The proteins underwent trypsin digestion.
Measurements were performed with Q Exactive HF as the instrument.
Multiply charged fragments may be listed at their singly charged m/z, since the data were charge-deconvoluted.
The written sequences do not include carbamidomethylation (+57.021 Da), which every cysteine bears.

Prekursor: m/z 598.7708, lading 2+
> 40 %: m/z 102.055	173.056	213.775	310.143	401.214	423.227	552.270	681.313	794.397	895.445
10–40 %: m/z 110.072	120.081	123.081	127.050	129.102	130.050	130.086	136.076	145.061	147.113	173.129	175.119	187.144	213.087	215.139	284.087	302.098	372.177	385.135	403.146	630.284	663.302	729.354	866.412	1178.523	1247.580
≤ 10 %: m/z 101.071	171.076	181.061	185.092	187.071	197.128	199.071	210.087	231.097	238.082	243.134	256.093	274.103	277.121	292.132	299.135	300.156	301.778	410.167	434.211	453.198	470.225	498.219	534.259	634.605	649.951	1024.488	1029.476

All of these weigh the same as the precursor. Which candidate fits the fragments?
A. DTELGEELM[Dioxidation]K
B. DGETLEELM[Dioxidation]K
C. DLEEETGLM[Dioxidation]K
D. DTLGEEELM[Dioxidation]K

Final answer: B, DGETLEELM[Dioxidation]K.

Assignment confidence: strong, 90%
Fragment ions: 102.06 -> E immonium | 129.10 -> y1-H2O+ | 130.09 -> y1-NH3+ | 145.06 -> a2+ | 147.11 -> y1+ | 173.06 -> b2+ | 187.07 -> GE internal | 187.14 -> TL-CO internal | 197.13 -> TL-H2O internal | 213.09 -> ET-H2O internal | 215.14 -> TL internal | 231.10 -> ET internal | 243.13 -> LE internal | 274.10 -> a3+ | 277.12 -> LM[Dioxidation] internal | 284.09 -> b3-H2O+ | 292.13 -> y2-H2O+ | 302.10 -> b3+ | 310.14 -> y2+ | 372.18 -> LEE internal | 385.14 -> b4-H2O+ | 403.15 -> b4+ | 423.23 -> y3+ | 498.22 -> b5-H2O+ | 534.26 -> y4-H2O+ | 552.27 -> y4+ | 663.30 -> y5-H2O+ | 681.31 -> y5+ | 794.40 -> y6+ | 895.45 -> y7+ | 1024.49 -> y8+